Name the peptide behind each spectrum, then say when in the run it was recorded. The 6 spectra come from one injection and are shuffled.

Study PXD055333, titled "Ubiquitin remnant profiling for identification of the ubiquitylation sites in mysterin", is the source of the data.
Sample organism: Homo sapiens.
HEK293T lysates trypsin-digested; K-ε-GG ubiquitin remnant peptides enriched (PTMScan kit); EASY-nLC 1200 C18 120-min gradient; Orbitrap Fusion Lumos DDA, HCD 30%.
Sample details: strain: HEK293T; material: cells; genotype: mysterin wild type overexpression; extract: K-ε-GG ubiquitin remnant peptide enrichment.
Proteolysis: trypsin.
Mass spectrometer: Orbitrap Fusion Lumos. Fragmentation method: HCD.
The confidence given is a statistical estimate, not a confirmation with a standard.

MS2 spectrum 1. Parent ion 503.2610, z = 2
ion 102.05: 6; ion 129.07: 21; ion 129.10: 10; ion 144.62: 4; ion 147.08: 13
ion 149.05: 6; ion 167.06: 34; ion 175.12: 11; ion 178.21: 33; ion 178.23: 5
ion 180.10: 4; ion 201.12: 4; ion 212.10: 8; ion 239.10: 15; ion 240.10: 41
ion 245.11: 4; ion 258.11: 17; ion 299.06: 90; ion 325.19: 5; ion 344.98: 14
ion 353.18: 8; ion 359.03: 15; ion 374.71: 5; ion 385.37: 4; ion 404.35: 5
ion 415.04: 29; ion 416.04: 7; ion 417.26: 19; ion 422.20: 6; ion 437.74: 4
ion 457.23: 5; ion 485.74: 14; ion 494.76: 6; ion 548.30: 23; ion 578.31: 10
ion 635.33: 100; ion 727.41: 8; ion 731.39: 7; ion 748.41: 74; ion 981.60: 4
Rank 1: EQLSMK(gg)R (confidence 0.99)
Fragment matches:
635.33 → y4
748.41 → y5
240.10 → b2-H2O
548.30 → y3
417.26 → y2
258.11 → b2
175.12 → y1
353.18 → b3-H2O
731.39 → y5-NH3
102.05 → a1
374.71 → y5++
201.12 → int LS
Elution time: 33.5 minutes

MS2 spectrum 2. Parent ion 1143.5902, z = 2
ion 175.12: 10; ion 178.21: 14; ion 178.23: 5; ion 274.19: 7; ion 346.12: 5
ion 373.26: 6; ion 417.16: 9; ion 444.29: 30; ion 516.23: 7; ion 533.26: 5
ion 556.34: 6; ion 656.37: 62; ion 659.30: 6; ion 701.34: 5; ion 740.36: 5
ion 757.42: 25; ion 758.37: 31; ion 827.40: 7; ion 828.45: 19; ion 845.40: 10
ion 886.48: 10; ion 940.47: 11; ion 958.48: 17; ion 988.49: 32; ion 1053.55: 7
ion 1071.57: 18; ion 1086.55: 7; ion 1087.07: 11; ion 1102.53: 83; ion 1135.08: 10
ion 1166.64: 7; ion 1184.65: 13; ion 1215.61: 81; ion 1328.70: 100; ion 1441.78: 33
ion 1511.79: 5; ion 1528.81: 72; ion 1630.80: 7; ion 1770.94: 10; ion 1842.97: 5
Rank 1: VSEEAK(gg)SILLNC(cam)ATPDAVVR (confidence 0.99)
Fragment matches:
1328.70 → y12
1102.53 → y10
1215.61 → y11
1528.81 → y14
656.37 → y6
1441.78 → y13
988.49 → y9
444.29 → y4
757.42 → y7
828.45 → y8
1071.57 → b9
958.48 → b8
1184.65 → b10
940.47 → b8-H2O
175.12 → y1
845.40 → b7
1770.94 → y15
1135.08 → precursor-NH3++
417.16 → int SEEA
274.19 → y2
516.23 → b5
1166.64 → b10-H2O
1053.55 → b9-H2O
1630.80 → b14
556.34 → int K(gg)SIL
373.26 → y3
346.12 → int SEE
1511.79 → y14-NH3
740.36 → b6-H2O
Elution time: 70.2 minutes

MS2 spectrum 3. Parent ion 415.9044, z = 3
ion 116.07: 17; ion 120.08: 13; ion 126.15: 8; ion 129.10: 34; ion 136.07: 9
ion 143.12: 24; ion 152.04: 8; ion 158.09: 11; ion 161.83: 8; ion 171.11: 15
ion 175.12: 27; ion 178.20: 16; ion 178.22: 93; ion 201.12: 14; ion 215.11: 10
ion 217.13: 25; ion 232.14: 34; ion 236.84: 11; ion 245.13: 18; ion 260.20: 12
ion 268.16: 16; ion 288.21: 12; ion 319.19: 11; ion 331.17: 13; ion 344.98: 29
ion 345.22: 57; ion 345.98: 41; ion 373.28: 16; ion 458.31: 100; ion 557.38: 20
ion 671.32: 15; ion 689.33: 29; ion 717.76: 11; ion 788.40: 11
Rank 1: MK(gg)DSLVLLGR (confidence 0.99)
Fragment matches:
458.31 → y4
345.22 → y3
232.14 → y2
689.33 → b5
175.12 → y1
557.38 → y5
671.32 → b5-H2O
788.40 → b6
158.09 → y1-NH3
215.11 → y2-NH3
Elution time: 59.3 minutes

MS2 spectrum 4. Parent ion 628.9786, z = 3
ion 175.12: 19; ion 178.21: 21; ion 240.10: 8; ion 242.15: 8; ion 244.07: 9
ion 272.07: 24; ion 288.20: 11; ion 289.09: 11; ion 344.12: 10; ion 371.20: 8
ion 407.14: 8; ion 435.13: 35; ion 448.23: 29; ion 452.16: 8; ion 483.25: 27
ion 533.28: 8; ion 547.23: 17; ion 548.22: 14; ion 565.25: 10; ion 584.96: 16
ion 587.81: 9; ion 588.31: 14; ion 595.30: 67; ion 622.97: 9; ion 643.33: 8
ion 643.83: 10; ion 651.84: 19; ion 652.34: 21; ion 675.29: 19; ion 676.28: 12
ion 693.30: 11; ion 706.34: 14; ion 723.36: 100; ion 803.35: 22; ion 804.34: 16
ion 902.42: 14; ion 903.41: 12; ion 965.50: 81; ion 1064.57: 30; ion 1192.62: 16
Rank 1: QC(cam)YLQQVK(gg)QFC(cam)IR (confidence 0.99)
Fragment matches:
723.36 → y5
965.50 → y6
595.30 → y4
435.13 → b3-NH3
1064.57 → y7
448.23 → y3
483.25 → y6++
272.07 → b2-NH3
803.35 → b6-H2O
675.29 → b5-H2O
175.12 → y1
547.23 → b4-H2O
1192.62 → y8
902.42 → b7-H2O
548.22 → b4-NH3
706.34 → y5-NH3
288.20 → y2
289.09 → b2
693.30 → b5
565.25 → b4
622.97 → precursor-H2O+++
242.15 → int LQ
452.16 → b3
371.20 → int K(gg)Q
Elution time: 67.2 minutes

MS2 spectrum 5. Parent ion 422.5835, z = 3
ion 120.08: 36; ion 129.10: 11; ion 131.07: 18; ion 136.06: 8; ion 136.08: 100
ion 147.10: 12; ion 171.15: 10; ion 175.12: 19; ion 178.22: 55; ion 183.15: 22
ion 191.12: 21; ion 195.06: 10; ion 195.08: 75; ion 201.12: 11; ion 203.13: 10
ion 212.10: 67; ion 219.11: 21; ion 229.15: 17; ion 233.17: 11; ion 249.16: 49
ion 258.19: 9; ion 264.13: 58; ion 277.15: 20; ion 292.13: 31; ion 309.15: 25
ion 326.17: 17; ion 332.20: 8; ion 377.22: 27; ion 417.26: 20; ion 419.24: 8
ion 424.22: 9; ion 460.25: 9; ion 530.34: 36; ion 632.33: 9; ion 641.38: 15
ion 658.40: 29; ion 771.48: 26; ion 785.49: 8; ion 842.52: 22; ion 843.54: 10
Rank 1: YLFALQLK(gg)R (confidence 0.99)
Fragment matches:
136.08 → Imm-Y
249.16 → a2
120.08 → Imm-F
530.34 → y3
658.40 → y4
771.48 → y5
842.52 → y6
277.15 → b2
417.26 → y2
175.12 → y1
641.38 → y4-NH3
424.22 → b3
332.20 → int LFA
Elution time: 68.5 minutes

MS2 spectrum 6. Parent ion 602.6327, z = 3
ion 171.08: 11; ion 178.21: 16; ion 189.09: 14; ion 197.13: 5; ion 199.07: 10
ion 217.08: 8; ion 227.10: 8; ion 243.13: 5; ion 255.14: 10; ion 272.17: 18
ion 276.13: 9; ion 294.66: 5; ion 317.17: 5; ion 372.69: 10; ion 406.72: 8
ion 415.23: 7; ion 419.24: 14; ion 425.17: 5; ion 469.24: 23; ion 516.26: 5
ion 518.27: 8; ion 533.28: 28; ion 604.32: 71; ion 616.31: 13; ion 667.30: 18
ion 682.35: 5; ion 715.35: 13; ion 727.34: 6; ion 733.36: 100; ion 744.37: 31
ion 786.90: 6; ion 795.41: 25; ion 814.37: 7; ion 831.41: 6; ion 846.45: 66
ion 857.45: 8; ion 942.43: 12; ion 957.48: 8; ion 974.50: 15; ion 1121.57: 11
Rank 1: ESPEK(gg)FQIEANFPR (confidence 0.99)
Fragment matches:
733.36 → y6
604.32 → y5
846.45 → y7
744.37 → int PEK(gg)FQ
533.28 → y4
795.41 → y12++
469.24 → int PEK(gg)
272.17 → y2
667.30 → b5-H2O
974.50 → y8
189.09 → a2
419.24 → y3
616.31 → int PEK(gg)F
715.35 → y6-H2O
942.43 → b7-H2O
1121.57 → y9
199.07 → b2-H2O
255.14 → y2-NH3
276.13 → int FQ
957.48 → y8-NH3
227.10 → int PE
518.27 → int K(gg)FQ
857.45 → int PEK(gg)FQI
217.08 → b2
814.37 → b6-H2O
786.90 → y12-NH3++
682.35 → y10++
516.26 → y4-NH3
425.17 → b4-H2O
243.13 → int IE
Elution time: 65.7 minutes